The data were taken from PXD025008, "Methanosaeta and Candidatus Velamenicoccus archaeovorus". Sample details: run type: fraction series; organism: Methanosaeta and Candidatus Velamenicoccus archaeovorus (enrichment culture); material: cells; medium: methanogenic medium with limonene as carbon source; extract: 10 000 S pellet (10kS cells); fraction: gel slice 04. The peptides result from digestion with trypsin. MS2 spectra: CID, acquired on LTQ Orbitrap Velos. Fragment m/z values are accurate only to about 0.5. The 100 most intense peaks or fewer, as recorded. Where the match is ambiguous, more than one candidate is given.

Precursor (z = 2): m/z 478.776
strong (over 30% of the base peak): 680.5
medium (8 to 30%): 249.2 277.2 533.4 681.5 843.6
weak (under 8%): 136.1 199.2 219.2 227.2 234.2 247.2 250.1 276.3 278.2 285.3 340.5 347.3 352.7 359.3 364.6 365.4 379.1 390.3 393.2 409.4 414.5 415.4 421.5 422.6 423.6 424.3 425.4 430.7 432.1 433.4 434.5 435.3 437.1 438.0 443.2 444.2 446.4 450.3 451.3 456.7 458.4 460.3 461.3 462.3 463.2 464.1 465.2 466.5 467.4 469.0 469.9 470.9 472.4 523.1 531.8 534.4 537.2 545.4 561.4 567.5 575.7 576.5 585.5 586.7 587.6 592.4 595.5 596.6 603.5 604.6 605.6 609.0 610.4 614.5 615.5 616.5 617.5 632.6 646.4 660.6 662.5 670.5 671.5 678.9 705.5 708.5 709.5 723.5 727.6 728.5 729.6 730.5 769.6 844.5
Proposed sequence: IYFSVISK (99%)
Elemental formula: C47H73N9O12
Bond coverage: 3 of 7
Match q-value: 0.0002
Neutral mass: 955.537 Da
Residues the ladder does not order: S4-K8
Assignments:
a2: 249.2
b2: 277.2
y7++: 422.6
b3: 424.3
precursor-H2O++: 469.9
y5: 533.4
y5 13C: 534.4
y6: 680.5
y6 13C: 681.5
y7: 843.6
y7 13C: 844.5